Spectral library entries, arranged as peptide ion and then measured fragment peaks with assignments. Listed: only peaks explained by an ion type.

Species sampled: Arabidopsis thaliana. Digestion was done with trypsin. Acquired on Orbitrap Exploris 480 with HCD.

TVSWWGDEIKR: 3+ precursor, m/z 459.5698
159.092	38	immonium W
159.111	5	internal VS-CO
173.128	100	a2
175.118	23	y1
183.113	4	b2-H2O
187.106	3	internal VS
201.123	23	b2
246.124	35	internal SW-CO
274.119	19	internal SW
303.212	6	y2
359.195	2	y6(2+)
416.298	4	y3
443.726	5	y7-NH3(2+)
452.242	10	y7(2+)
545.337	6	y4
588.797	3	y9(2+)
660.360	6	y5
717.388	42	y6
903.468	52	y7
Chance of being right: 99%

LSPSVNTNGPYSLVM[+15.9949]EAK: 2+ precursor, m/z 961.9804
129.102	57	y1-H2O
130.086	27	y1-NH3
136.075	25	immonium Y
147.113	48	y1
157.096	32	internal SP-CO
167.081	56	internal SP-H2O
173.129	16	a2
185.091	100	internal SP
201.123	30	b2
216.097	22	internal NT
218.149	59	y2
261.123	25	internal PY
266.149	85	internal PSV-H2O
284.160	33	internal PSV
347.187	26	y3
367.197	26	b4-H2O
385.205	20	b4
398.203	62	internal PSVN
430.227	28	y4-CH4SO
466.263	30	b5-H2O
494.225	81	y4
499.248	21	internal PSVNT
593.294	61	y5
613.291	24	internal PSVNTN
793.408	40	y7
852.913	23	y16-H2O(2+)
853.412	53	b9-NH3
861.921	65	y16(2+)
989.524	38	y9-CH4SO
1046.544	62	y10-CH4SO
1053.530	54	y9
1110.546	93	y10
1160.589	29	y11-CH4SO
1224.599	54	y11
1261.638	30	y12-CH4SO
1325.649	51	y12
1375.684	61	y13-CH4SO
1422.658	33	y13-NH3
1439.682	81	y13
Chance of being right: 99%

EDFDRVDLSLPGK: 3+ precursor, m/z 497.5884
120.081	100	immonium F
129.102	48	y1-H2O
130.086	16	y1-NH3
147.113	37	y1
186.124	7	y2-H2O
204.134	22	y2
227.066	8	b2-H2O
301.187	80	y3
414.271	8	y4
486.230	6	internal DRVD
501.303	12	y5
550.307	9	y10(2+)
645.259	12	b5-H2O
859.359	26	b7-H2O
Chance of being right: 99%

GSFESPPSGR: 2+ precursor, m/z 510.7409
120.081	73	immonium F
175.119	39	y1
215.115	10	y2-NH3
232.141	100	y2
513.278	35	y5
600.312	35	y6
729.349	21	y7
Chance of being right: 98%

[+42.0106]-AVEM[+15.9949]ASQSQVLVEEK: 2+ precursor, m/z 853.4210
129.102	100	y1-H2O
130.086	28	y1-NH3
147.112	70	y1
201.121	19	internal VE-CO
213.124	41	b2
229.119	29	internal VE
277.084	29	internal EM[+15.9949]
342.164	53	b3
376.151	24	internal VEM[+15.9949]
387.186	78	y3-H2O
405.199	43	y3
489.199	54	b4
504.261	51	y4
617.346	37	y5
931.508	35	y8
1059.581	32	y9
1146.597	33	y10
1217.628	39	y11
Chance of being right: 99%